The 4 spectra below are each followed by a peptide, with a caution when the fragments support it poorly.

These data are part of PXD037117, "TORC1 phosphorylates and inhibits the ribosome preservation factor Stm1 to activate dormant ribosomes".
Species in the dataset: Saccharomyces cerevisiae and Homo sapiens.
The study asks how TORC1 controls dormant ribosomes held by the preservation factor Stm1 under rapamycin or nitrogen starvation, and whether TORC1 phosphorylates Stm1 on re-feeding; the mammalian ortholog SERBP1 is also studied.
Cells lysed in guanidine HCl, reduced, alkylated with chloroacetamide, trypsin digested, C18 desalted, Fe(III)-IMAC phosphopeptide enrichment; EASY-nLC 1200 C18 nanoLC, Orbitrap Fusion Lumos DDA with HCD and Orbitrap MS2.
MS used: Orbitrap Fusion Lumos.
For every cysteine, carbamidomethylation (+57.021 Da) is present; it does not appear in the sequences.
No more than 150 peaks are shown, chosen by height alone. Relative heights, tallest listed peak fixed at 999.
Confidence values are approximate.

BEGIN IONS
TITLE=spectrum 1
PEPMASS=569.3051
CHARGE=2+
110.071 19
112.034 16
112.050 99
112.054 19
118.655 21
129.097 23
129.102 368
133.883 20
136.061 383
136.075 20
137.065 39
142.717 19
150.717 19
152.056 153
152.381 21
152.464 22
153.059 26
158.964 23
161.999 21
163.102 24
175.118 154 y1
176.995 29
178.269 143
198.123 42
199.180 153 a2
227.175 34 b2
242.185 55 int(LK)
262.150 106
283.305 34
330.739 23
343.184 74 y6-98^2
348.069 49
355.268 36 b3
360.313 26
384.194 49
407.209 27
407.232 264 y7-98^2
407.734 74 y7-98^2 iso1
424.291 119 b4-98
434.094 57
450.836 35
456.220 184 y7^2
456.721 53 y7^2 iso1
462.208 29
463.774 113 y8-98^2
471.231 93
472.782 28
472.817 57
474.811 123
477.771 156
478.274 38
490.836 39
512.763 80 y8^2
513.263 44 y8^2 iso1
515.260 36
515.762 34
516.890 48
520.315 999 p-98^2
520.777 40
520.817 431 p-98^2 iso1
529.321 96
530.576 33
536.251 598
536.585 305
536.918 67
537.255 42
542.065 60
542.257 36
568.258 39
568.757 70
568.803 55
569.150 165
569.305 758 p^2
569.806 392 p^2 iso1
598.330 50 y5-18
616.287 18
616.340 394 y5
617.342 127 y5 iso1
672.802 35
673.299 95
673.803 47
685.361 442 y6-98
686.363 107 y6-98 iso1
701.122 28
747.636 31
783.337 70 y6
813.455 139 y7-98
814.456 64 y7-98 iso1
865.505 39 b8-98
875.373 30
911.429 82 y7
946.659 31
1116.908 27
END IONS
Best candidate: LLKS(+79.97)PTKDR
Probability: 99%
Close rivals: none found
Calculated monoisotopic mass: 1136.5955 Da
Bond coverage: 5 of 8

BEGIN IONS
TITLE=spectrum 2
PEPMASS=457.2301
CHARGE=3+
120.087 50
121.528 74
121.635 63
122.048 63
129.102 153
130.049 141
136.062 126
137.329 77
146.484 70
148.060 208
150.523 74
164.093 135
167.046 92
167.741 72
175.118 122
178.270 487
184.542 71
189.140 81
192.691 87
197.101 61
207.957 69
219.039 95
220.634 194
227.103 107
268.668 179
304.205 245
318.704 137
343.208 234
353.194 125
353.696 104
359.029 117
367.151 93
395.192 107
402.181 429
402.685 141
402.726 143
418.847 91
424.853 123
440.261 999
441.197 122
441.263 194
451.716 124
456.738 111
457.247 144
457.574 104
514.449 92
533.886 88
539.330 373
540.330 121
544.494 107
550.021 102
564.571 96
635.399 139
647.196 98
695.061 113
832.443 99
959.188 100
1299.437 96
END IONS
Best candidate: not identified

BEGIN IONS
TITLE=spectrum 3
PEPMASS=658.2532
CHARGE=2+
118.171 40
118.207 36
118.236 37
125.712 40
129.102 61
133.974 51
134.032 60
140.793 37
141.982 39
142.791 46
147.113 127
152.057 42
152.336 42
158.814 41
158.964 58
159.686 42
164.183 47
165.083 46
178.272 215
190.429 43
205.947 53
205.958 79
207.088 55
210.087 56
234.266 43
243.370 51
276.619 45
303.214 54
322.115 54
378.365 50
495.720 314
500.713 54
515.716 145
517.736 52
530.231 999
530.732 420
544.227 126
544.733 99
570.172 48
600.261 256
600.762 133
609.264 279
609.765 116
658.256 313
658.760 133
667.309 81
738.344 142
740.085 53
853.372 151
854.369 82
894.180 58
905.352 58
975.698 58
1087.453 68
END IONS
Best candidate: no peptide assigned

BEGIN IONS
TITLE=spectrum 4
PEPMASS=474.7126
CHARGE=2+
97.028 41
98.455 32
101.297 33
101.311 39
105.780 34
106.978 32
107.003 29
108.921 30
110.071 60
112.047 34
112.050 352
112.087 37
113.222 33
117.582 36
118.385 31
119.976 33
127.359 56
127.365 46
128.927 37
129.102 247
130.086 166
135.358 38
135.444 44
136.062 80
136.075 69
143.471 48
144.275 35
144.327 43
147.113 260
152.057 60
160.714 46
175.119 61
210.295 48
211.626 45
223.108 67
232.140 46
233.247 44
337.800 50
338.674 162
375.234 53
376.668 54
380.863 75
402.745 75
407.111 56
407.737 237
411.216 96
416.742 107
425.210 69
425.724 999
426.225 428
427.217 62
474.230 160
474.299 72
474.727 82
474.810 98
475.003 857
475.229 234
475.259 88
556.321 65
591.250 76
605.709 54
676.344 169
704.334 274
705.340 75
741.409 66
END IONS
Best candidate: no reliable match